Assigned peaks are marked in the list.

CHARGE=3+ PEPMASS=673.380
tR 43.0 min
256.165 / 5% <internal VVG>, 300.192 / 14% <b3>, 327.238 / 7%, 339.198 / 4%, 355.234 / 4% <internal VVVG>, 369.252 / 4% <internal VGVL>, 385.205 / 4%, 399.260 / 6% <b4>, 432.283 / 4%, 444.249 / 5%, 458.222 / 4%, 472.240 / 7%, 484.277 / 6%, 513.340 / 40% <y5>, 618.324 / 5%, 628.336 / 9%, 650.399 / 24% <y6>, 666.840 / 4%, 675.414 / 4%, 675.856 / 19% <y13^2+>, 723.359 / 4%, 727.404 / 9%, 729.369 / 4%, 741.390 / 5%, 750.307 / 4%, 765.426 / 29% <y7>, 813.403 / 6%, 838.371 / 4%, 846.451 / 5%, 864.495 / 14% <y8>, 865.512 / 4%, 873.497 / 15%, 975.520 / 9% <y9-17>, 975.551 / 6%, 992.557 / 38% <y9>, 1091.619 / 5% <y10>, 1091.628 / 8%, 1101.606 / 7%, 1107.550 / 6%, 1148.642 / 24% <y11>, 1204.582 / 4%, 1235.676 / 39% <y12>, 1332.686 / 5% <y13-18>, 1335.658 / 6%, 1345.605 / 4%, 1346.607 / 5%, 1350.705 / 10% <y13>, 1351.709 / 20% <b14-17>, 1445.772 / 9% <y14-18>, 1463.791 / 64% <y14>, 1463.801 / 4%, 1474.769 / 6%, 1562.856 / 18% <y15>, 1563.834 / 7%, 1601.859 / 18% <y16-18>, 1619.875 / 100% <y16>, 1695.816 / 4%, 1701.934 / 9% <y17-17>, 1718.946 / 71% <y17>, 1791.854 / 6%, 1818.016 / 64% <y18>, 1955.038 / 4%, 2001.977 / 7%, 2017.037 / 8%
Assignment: TVVVGVLDSGVQVDHPGLVK (99%)
PTMs: none; Molecular formula: C90H152N24O28; Calculated mass: 2017.1208 Da; Intensity explained: 75%; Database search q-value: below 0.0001; Protein: Peptidase S8 (D1632_14605, A0A3M7L7S0)

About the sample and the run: Taxonomy: Chryseobacterium nematophagum. The sample: material: culture supernatant (secreted proteins); genotype: wild type; time: overnight culture; extract: TCA precipitation. Digestion protease: trypsin. Acquisition was done on timsTOF HT.